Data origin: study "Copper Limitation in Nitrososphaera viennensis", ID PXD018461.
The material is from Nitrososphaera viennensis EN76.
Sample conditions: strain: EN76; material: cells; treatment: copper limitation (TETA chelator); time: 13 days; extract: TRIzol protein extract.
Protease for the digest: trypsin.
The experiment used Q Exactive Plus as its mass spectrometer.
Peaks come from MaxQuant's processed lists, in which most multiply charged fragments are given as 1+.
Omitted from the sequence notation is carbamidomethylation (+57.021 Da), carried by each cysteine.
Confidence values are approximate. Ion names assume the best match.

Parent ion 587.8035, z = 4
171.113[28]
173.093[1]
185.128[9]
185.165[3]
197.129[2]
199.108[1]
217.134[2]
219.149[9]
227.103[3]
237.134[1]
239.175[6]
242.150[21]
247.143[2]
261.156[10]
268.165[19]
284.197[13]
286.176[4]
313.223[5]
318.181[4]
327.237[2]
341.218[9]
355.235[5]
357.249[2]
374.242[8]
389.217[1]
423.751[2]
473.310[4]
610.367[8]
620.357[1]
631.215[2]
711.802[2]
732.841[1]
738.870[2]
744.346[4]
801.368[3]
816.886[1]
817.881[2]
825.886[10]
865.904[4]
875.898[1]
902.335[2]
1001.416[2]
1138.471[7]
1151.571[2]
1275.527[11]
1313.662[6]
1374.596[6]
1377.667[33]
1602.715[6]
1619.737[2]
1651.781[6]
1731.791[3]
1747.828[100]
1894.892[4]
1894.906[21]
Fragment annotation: {"171.11": "b2", "185.13": "internal IA", "219.15": "internal VF-CO", "237.13": "internal VH", "242.15": "internal GIA", "247.14": "internal VF", "261.16": "y2", "284.20": "b3", "318.18": "internal AVF", "327.24": "a4", "341.22": "internal GIAV", "355.24": "b4", "374.24": "y3", "423.75": "y7++", "473.31": "y4", "610.37": "y5", "631.22": "internal PGSNCD", "816.89": "y14-H2O++", "825.89": "y14++", "865.90": "y15-NH3++", "1747.83": "y15", "1894.89": "y16"}
Top hit: IGIAVFPGSNCDRDVHHVLNK, 99%
PTMs: only the fixed ones
Calculated mass: 2347.1855 Da
Error: -0.3 ppm
Intensity explained: 60%
Residues the ladder does not order: I1-G2, G8-D14, V15-H16, N20-K21